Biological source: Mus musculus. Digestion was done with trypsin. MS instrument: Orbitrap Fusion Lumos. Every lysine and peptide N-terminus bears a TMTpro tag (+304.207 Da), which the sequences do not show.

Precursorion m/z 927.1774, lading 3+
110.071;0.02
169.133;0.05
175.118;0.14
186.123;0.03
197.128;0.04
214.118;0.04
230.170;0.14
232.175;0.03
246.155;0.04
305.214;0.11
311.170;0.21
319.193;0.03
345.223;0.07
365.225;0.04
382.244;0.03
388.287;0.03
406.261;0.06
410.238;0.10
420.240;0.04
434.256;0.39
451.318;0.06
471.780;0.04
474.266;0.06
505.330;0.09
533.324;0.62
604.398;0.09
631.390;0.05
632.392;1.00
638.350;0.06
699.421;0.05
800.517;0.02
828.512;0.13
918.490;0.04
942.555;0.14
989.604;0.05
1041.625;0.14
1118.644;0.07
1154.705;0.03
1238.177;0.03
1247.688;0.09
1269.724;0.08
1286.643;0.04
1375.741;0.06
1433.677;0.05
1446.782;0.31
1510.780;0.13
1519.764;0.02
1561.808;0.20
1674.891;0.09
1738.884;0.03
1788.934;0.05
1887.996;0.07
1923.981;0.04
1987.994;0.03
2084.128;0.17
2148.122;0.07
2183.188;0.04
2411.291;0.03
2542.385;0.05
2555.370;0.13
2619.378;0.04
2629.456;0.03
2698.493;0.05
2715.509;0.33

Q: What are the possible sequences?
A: EVVPVNVLDAQEEM[+15.9949]KEVAR
How sure: 99%
Close rivals: none

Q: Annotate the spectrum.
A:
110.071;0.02 [?]
169.133;0.05 [VP-CO internal]
175.118;0.14 [y1]
186.123;0.03 [VN-CO internal]
197.128;0.04 [VP internal]
214.118;0.04 [VN internal]
230.170;0.14 [?]
232.175;0.03 [?]
246.155;0.04 [y2]
305.214;0.11 [cleaved tag]
311.170;0.21 [PVN internal]
319.193;0.03 [?]
345.223;0.07 [y3]
365.225;0.04 [?]
382.244;0.03 [?]
388.287;0.03 [?]
406.261;0.06 [a1]
410.238;0.10 [VPVN internal]
420.240;0.04 [?]
434.256;0.39 [b1]
451.318;0.06 [?]
471.780;0.04 [?]
474.266;0.06 [y4]
505.330;0.09 [a2]
533.324;0.62 [b2]
604.398;0.09 [a3]
631.390;0.05 [?]
632.392;1.00 [b3]
638.350;0.06 [PVNVLD internal]
699.421;0.05 [?]
800.517;0.02 [a5]
828.512;0.13 [b5]
918.490;0.04 [?]
942.555;0.14 [b6]
989.604;0.05 [y6-CH4SO]
1041.625;0.14 [b7]
1118.644;0.07 [y7-CH4SO]
1154.705;0.03 [b8]
1238.177;0.03 [?]
1247.688;0.09 [y8-CH4SO]
1269.724;0.08 [b9]
1286.643;0.04 [?]
1375.741;0.06 [y9-CH4SO]
1433.677;0.05 [?]
1446.782;0.31 [y10-CH4SO]
1510.780;0.13 [y10]
1519.764;0.02 [?]
1561.808;0.20 [y11-CH4SO]
1674.891;0.09 [y12-CH4SO]
1738.884;0.03 [y12]
1788.934;0.05 [?]
1887.996;0.07 [y14-CH4SO]
1923.981;0.04 [?]
1987.994;0.03 [?]
2084.128;0.17 [y16-CH4SO]
2148.122;0.07 [y16]
2183.188;0.04 [y17-CH4SO]
2411.291;0.03 [?]
2542.385;0.05 [?]
2555.370;0.13 [?]
2619.378;0.04 [?]
2629.456;0.03 [?]
2698.493;0.05 [?]
2715.509;0.33 [?]

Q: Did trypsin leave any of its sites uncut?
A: No cut occurred after K15, so the count is 1.